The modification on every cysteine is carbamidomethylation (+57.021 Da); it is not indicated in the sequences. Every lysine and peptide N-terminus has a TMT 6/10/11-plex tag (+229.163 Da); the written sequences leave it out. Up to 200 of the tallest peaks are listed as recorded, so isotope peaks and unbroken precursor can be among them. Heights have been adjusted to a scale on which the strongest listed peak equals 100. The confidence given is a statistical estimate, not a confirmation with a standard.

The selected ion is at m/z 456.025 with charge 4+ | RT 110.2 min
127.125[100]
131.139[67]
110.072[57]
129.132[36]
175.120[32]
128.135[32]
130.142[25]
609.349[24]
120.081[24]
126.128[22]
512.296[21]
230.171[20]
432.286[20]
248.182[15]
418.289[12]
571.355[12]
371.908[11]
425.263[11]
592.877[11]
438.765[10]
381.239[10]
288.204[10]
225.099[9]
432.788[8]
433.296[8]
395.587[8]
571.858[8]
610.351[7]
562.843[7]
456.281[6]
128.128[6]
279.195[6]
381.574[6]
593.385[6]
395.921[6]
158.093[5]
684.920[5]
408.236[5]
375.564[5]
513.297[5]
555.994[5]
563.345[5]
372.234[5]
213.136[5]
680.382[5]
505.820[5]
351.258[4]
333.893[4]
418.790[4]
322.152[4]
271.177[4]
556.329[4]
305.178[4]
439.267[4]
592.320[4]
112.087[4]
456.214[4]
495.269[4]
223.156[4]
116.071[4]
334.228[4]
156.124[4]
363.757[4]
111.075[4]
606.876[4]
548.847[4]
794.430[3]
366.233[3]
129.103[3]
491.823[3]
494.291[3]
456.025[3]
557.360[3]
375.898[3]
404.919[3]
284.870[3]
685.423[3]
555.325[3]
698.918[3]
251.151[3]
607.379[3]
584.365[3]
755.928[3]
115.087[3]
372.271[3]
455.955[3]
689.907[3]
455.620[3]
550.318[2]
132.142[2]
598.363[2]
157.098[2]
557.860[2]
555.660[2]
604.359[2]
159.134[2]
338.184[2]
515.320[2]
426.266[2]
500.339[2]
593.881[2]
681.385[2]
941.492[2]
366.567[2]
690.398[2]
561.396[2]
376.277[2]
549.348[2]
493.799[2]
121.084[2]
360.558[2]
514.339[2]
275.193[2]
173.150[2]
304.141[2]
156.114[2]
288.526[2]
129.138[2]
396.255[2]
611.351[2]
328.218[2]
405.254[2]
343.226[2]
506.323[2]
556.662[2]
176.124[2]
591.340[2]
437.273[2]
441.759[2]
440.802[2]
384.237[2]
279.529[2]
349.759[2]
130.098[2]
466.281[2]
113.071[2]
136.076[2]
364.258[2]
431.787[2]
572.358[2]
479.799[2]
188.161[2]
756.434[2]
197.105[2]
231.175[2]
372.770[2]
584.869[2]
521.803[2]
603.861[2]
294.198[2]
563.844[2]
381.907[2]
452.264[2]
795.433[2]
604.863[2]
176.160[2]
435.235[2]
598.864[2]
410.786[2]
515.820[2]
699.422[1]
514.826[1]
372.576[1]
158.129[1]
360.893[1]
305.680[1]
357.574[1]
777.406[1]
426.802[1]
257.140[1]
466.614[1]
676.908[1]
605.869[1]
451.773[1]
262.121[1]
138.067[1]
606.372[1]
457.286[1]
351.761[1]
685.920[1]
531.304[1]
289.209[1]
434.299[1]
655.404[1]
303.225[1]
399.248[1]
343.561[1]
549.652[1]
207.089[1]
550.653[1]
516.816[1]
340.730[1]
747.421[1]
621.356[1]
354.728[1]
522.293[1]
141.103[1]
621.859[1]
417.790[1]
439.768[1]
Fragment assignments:
mz,ion
175.120,y1 +R
288.204,y2 +I
425.263,y3 +H
213.136,y3++
512.296,y4 +S
609.349,y5 +P
305.178,y5++
680.382,y6 +A
794.430,y7 +N
941.492,y8 +F
372.271,b2++ +KR
440.802,b3++ +H
514.339,b4++ +F
343.226,b4+++
571.355,b5++ +N
381.239,b5+++
606.876,b6++ +A
404.919,b6+++
655.404,b7++ +P
437.273,b7+++
698.918,b8++ +S
466.281,b8+++
158.093,y1-NH3
271.177,y2-NH3
408.236,y3-NH3
495.269,y4-NH3
591.340,y5-H2O
592.320,y5-NH3
777.406,y7-NH3
363.757,b2-NH3++
432.286,b3-NH3++
505.820,b4-NH3++
562.843,b5-NH3++
598.363,b6-NH3++
689.907,b8-H2O++
690.398,b8-NH3++
451.773,parent-NH3++++
456.025,parent++++
197.105,internal SH-CO
207.089,internal SH-H2O
223.156,internal HI-CO
225.099,internal SH
251.151,internal HI
262.121,internal FN
304.141,internal PSH-H2O
322.152,internal PSH
338.184,internal SHI
435.235,internal PSHI
110.072,immonium H
112.087,immonium R-NH3
120.081,immonium F
230.171,intact tag
126.128,reporter
127.125,reporter
128.128,reporter
128.135,reporter
129.132,reporter
129.138,reporter
130.142,reporter
131.139,reporter
111.075,immonium H 13C
121.084,immonium F 13C
132.142,reporter 13C
176.124,y1 13C
231.175,intact tag 13C
289.209,y2 13C
305.680,y5++ 13C
343.561,b4+++ 13C
364.258,b2-NH3++ 13C
372.770,b2++ 13C
381.574,b5+++ 13C
381.907,b5+++ 13C2
405.254,b6+++ 13C
426.266,y3 13C
432.788,b3-NH3++ 13C
466.614,b8+++ 13C
506.323,b4-NH3++ 13C
513.297,y4 13C
563.345,b5-NH3++ 13C
563.844,b5-NH3++ 13C2
571.858,b5++ 13C
572.358,b5++ 13C2
598.864,b6-NH3++ 13C
607.379,b6++ 13C
610.351,y5 13C
611.351,y5 13C2
681.385,y6 13C
699.422,b8++ 13C
795.433,y7 13C
Sequence: KRHFNAPSHIR
Probability correct: 0.99
Chemical formula: C76[13C]8H135N25[15N]2O18
Calculated monoisotopic mass: 1820.0687 Da
Explained intensity: 70%
Cleavages seen: 9 of 10
Order taken from the database: K1-R2

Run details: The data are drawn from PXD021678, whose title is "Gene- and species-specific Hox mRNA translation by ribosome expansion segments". This one is from Mus musculus. Experimental condition: strain: C3H/10T1/2; material: cell lysate; extract: 4xS1m aptamer RNA pulldown, RNase A eluate. The proteins were cleaved with trypsin. Tandem mass spectra were obtained on LTQ Orbitrap Elite by means of HCD fragmentation.